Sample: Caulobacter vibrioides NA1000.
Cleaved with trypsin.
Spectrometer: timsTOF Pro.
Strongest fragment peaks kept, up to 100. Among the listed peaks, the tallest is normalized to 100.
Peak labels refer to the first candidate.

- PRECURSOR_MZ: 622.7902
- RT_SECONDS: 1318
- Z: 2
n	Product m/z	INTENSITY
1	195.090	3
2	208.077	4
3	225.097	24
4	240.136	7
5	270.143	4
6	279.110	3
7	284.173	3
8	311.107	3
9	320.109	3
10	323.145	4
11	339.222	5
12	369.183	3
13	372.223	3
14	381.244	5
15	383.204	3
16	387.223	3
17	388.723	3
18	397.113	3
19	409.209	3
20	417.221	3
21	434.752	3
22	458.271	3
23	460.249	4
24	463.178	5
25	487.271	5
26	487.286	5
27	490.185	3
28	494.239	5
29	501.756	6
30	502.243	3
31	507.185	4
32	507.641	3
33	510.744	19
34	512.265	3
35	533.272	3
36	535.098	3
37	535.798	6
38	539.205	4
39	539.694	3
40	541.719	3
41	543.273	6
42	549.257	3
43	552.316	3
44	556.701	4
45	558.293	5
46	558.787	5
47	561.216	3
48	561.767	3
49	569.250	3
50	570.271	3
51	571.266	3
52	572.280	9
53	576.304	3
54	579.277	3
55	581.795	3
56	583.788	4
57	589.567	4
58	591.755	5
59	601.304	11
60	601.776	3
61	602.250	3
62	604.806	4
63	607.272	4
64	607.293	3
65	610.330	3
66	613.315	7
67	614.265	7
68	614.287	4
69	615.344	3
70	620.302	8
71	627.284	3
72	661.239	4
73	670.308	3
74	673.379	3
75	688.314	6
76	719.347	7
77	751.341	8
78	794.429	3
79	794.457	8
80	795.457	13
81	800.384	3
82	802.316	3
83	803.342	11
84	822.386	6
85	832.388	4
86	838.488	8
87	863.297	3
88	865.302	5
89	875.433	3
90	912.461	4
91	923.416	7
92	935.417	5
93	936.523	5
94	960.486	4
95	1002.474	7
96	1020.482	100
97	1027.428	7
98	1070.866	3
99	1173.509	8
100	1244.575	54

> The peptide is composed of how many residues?
11 amino acid residues.

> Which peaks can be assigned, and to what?
ion	m/z
b2	225.10
internal PTA	270.14
b5	494.24
y9(2+)	510.74
y10-H2O(2+)	570.27
y10(2+)	579.28
b6-H2O	607.27
prec-NH3(2+)	614.29
y5	620.30
internal PTAMWT	688.31
y6	751.34
y7	822.39
y8	923.42
y9-H2O	1002.47
y9	1020.48
b9	1027.43
prec	1244.58

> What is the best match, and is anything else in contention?
SHPTAMWTDAK
How sure: 0.99
Other candidates: n/a

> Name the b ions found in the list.
b2, b5 and b9.